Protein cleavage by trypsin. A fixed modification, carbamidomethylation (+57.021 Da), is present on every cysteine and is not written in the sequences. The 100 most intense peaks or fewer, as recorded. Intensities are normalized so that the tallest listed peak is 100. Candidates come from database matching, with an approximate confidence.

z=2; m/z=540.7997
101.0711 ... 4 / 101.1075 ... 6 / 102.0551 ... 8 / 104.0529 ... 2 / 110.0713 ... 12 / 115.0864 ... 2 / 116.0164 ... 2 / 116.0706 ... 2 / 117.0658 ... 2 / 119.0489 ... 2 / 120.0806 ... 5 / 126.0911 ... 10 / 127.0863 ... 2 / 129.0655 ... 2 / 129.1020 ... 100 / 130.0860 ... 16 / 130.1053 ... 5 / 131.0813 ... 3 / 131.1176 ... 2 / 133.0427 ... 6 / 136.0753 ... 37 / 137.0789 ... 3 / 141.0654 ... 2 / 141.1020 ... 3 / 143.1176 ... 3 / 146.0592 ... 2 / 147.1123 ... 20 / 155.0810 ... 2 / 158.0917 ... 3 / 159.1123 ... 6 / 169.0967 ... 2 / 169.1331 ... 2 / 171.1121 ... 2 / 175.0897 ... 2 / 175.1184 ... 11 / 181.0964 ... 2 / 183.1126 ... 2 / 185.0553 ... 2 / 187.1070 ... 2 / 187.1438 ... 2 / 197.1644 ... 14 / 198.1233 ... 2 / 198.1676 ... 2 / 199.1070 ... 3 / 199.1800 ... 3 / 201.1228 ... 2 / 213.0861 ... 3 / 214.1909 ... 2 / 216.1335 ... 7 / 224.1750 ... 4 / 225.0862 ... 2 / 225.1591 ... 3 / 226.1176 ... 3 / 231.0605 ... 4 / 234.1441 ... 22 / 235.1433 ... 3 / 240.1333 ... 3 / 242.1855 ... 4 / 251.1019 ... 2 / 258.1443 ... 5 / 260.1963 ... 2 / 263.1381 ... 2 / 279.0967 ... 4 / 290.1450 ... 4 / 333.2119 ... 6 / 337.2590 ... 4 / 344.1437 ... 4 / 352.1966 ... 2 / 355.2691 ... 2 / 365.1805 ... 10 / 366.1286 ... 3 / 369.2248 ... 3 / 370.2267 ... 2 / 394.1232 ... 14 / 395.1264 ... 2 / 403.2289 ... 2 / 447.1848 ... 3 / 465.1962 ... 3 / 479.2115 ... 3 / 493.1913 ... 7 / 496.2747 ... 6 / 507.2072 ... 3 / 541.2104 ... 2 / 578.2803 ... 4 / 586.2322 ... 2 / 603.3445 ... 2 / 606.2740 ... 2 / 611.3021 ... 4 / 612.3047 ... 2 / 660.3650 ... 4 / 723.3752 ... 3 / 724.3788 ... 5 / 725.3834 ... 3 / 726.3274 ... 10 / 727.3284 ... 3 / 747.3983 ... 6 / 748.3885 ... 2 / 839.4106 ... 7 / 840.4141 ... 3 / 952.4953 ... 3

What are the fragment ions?
129.1020 [y_1-H2O] | 136.0753 [Y immonium] | 234.1441 [y_2] | 147.1123 [y_1] | 130.0860 [y_1-NH3] | 394.1232 [N[+0.9840]DY internal] | 726.3274 [y_6] | 839.4106 [y_7] | 216.1335 [y_2-H2O] | 493.1913 [N[+0.9840]DYV internal] | 101.1075 [a_1] | 496.2747 [y_4] | 333.2119 [y_3] | 130.1053 [y_1-H2O isotope] | 224.1750 [b_2-H2O] | 611.3021 [y_5] | 242.1855 [b_2] | 344.1437 [IN[+0.9840]D internal] | 337.2590 [b_3-H2O] | 840.4141 [y_7 isotope] | 225.1591 [b_2-NH3] | 137.0789 [Y immonium isotope] | 507.2072 [IN[+0.9840]DY internal] | 465.1962 [DYVS internal] | 727.3284 [y_6 isotope] | 952.4953 [y_8] | 214.1909 [a_2] | 355.2691 [b_3] | 748.3885 [b_6] | 612.3047 [y_5 isotope] | 395.1264 [N[+0.9840]DY internal isotope]

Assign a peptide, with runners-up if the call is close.
KLIN[+0.9840]DYVSK
Certainty: secure